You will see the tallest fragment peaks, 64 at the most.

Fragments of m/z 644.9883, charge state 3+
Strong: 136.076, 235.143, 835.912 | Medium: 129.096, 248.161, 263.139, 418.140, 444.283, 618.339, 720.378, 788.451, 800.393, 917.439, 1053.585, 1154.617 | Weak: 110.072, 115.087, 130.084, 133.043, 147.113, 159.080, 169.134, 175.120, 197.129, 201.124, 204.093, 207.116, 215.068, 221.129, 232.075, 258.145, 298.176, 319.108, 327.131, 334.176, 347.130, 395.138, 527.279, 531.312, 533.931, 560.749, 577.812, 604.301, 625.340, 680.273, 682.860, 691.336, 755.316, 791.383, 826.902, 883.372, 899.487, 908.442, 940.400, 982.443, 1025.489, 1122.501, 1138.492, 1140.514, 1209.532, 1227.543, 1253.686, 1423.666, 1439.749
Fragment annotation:
- y1 +K, 147.113
- y2 +T, 248.161
- y4 +PV, 444.283
- y5 +S, 531.312
- y8 +GLS, 788.451
- y11 +THQ, 1154.617
- y11++, 577.812
- y12 +V, 1253.686
- y13 +E[Carbamidomethyl], 1439.749
- y13++, 720.378
- y14++ +C[Carbamidomethyl], 800.393
- y14+++, 533.931
- y15++ +A, 835.912
- y16++ +Y, 917.439
- b2 +VY, 263.139
- b3 +A, 334.176
- b5 +C[Carbamidomethyl]E[Carbamidomethyl], 680.273
- y1-NH3, 130.084
- y9-NH3, 899.487
- y14-H2O++, 791.383
- y15-H2O++, 826.902
- y16-H2O++, 908.442
- a2, 235.143
- internal PV-CO, 169.134
- internal PV, 197.129
- internal VT, 201.124
- internal AC[Carbamidomethyl], 232.075
- internal GLS, 258.145
- internal PVT, 298.176
- internal YAC[Carbamidomethyl], 395.138
- internal AC[Carbamidomethyl]E[Carbamidomethyl], 418.140
- Imm-H, 110.072
- Imm-C(cam), 133.043
- Imm-Y, 136.076
Sequence: VYAC[Carbamidomethyl]E[Carbamidomethyl]VTHQGLSSPVTK, probability 90%
Modifications: carbamidomethylation on C4 and carbamidomethylation on E5; Molecular formula: C83H133N23O28S; Theoretical neutral mass: 1931.9411 Da; Precursor mass error: +1.0 ppm; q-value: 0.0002; Neutral mass: 1931.943 Da; Order taken from the database: T7-Q9, G10-S12, P14-V15

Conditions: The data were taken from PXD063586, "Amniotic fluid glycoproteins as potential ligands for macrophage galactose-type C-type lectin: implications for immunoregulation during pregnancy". Sample organism: Homo sapiens. Sample conditions: material: amniotic fluid. Digestion protease: trypsin. Acquired on Orbitrap Exploris 480.